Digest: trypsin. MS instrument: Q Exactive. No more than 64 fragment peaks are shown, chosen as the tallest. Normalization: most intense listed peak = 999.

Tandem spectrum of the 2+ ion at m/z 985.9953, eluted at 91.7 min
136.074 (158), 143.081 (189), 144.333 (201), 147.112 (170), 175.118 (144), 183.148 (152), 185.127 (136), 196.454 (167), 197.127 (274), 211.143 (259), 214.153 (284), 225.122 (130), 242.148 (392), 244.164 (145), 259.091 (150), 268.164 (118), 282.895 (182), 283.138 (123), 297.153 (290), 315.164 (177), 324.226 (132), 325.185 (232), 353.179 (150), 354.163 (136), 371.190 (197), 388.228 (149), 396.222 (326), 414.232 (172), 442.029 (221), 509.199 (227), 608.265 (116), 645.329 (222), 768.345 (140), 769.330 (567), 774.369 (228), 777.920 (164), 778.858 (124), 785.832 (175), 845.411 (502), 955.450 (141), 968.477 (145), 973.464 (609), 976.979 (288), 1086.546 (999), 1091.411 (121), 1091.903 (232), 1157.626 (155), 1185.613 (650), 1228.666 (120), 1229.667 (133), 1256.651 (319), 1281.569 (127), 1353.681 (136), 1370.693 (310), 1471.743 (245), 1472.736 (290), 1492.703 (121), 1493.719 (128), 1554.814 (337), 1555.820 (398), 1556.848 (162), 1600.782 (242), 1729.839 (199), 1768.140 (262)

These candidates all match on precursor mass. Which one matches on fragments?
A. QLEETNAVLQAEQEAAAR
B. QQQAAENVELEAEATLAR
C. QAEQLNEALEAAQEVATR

Option A. Matched b and y ion counts: 15 for A, 1 for B and 1 for C.

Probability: 99%
Labelled peaks: [(175.118, "y1"), (388.228, "y4"), (645.329, "y6"), (774.369, "y7"), (845.411, "y8"), (973.464, "y9"), (1086.546, "y10"), (1185.613, "y11"), (1256.651, "y12"), (1370.693, "y13"), (1471.743, "y14"), (1600.782, "y15"), (1729.839, "y16"), (242.148, "b2"), (371.190, "b3"), (955.450, "y9-H2O"), (225.122, "b2-NH3"), (353.179, "b3-H2O"), (354.163, "b3-NH3"), (768.345, "b7-H2O"), (769.330, "b7-NH3"), (214.153, "a2"), (976.979, "prec-H2O^2+"), (143.081, "internal AA"), (259.091, "internal EE"), (1472.736, "y14 isotope")]